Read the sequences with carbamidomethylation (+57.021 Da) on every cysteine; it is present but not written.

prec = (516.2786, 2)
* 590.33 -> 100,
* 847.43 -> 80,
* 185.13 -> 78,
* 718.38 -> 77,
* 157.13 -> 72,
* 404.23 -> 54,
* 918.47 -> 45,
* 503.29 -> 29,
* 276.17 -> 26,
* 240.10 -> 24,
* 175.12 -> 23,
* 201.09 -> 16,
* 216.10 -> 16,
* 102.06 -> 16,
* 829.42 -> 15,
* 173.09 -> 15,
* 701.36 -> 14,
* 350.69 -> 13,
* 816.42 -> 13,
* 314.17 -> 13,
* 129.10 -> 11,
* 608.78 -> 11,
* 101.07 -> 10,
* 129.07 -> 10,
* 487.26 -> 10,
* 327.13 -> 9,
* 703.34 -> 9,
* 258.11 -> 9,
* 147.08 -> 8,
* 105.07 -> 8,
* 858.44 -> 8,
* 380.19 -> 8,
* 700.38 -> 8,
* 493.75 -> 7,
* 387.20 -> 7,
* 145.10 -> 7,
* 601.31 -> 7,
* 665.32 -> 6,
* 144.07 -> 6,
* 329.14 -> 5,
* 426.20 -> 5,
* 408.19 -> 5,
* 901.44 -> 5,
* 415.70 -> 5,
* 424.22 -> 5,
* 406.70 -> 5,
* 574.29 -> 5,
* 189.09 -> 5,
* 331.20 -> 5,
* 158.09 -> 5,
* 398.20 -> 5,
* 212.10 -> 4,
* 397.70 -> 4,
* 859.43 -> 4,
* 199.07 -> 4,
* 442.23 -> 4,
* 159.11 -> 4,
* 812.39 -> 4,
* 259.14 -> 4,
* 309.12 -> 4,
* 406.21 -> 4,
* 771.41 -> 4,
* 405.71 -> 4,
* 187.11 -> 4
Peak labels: 175.12 is y1 +R, 276.17 is y2 +T, 404.23 is y3 +Q, 503.29 is y4 +V, 590.33 is y5 +S, 718.38 is y6 +Q, 847.43 is y7 +E, 424.22 is y7++, 918.47 is y8 +A, 185.13 is b2 +LA, 314.17 is b3 +E, 442.23 is b4 +Q, 158.09 is y1-NH3, 259.14 is y2-NH3, 387.20 is y3-NH3, 700.38 is y6-H2O, 701.36 is y6-NH3, 350.69 is y6-H2O++, 829.42 is y7-H2O, 415.70 is y7-NH3++, 901.44 is y8-NH3, 157.13 is a2, 159.11 is int SV-CO, 173.09 is int AE-CO, 187.11 is int SV, 201.09 is int AE, 216.10 is int QS, 240.10 is int EQ-H2O, 258.11 is int EQ, 329.14 is int AEQ, 101.07 is imm(Q), 102.06 is imm(E)
Likeliest peptide: LAEQSVQTR
Conf.: very strong
Modifications: none | Theoretical neutral mass: 1030.5407 Da | Precursor mass error: +1.9 ppm | Matched intensity: 79% | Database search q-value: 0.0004 | From protein: Transcription termination/antitermination protein NusA (nusA, Q2SVG7) | Location: 448-456 | Taxon: Burkholderia thailandensis | Precursor neutral mass: 1030.543 Da

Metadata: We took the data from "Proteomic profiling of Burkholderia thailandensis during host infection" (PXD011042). Organisms in this study: Homo sapiens and Burkholderia thailandensis. Sample details: extract: total lysate (input); fraction: gel band 10. Digest: trypsin. Instrument used: Q Exactive.